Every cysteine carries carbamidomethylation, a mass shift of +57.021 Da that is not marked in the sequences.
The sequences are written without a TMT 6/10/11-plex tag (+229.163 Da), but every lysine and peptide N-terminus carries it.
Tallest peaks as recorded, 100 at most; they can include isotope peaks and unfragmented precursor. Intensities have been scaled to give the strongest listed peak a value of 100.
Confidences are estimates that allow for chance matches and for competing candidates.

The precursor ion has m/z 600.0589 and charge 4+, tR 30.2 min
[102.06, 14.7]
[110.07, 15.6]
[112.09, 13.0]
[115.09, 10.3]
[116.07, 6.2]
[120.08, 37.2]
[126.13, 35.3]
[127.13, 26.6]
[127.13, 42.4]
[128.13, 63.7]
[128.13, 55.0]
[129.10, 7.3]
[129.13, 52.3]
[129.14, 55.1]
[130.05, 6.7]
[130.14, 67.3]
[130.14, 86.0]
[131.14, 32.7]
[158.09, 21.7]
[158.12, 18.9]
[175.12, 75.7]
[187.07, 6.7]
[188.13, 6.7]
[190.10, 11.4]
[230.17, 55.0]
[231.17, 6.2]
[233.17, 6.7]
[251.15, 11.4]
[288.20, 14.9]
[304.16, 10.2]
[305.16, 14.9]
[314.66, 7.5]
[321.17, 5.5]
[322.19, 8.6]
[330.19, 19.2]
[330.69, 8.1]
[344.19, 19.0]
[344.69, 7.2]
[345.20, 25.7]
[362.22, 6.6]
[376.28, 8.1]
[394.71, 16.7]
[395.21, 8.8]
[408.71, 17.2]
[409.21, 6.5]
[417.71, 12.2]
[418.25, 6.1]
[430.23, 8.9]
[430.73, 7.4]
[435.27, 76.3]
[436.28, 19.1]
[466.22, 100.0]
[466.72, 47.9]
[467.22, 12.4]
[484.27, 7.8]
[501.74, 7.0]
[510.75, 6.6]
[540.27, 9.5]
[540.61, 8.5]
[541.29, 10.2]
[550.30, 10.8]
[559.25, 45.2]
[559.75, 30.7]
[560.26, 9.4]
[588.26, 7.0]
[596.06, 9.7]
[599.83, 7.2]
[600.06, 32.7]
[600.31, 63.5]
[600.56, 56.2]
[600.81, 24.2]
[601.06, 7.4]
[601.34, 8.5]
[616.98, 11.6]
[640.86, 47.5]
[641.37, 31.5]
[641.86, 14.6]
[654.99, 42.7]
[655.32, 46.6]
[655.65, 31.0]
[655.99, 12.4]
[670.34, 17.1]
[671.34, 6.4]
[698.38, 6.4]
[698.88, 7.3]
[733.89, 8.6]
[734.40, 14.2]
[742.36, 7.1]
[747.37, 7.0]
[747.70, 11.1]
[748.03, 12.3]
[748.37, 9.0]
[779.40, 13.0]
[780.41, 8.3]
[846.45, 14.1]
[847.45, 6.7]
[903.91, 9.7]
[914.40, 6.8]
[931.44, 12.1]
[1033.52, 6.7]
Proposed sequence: DRGEEDADGSKTQDLFR
How sure: almost certain
Mass error: +3.8 ppm
Backbone bonds with an ion: 12 of 16
Neutral mass: 2396.206 Da
Labelled peaks: 466.22 is b6 2+; 130.14 is reporter; 435.27 is y3; 175.12 is y1; 130.14 is reporter; 128.13 is reporter; 600.31 is prec 4+ 13C; 600.56 is prec 4+ 13C2; 129.14 is reporter; 128.13 is reporter; 230.17 is tag ion; 129.13 is reporter; 466.72 is b6 2+ 13C; 640.86 is y9 2+; 655.32 is b14 3+ 13C; 559.25 is b8 2+; 654.99 is b14 3+; 127.13 is reporter; 120.08 is immonium F; 126.13 is reporter; 131.14 is reporter; 600.06 is prec 4+; 641.37 is y9 2+ 13C; 655.65 is b14 3+ 13C2; 559.75 is b8 2+ 13C; 127.13 is reporter; 345.20 is b1; 600.81 is prec 4+ 13C3; 158.09 is y1-NH3; 436.28 is y3 13C; 344.19 is b4 2+; 408.71 is b5 2+; 670.34 is b4-NH3; 305.16 is y2-NH3; 102.06 is immonium E; 641.86 is y9 2+ 13C2; 734.40 is y11 2+ 13C; 779.40 is y6; 112.09 is immonium R-NH3; 655.99 is b14 3+ 13C3; 467.22 is b6 2+ 13C2; 931.44 is b6; 251.15 is b2 2+; 550.30 is y4; 541.29 is b3-NH3; 540.27 is b11 3+; 560.26 is b8 2+ 13C2; 322.19 is y2; 733.89 is y11 2+; 540.61 is b11 3+ 13C; 780.41 is y6 13C; 484.27 is b2-NH3; 698.88 is y10 2+ 13C; 344.69 is b4 2+ 13C; 501.74 is b7 2+; 914.40 is b6-NH3; 187.07 is int(GE); 409.21 is b5 2+ 13C; 698.38 is y10 2+; 671.34 is b4-NH3 13C; 231.17 is tag ion 13C; 418.25 is y3-NH3

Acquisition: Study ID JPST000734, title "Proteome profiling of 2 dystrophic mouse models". Taxon: Mus musculus. Sample conditions: strain: C57BL/6 background; material: tibialis anterior muscle; health: mixed: healthy and Duchenne muscular dystrophy models; time: 80 weeks of age; multiplexed genotypes: wild type, mdx, mdx52 (3 mice each); fraction: IEF fraction 27. Digested with trypsin. Instrument and fragmentation method: Q Exactive, HCD.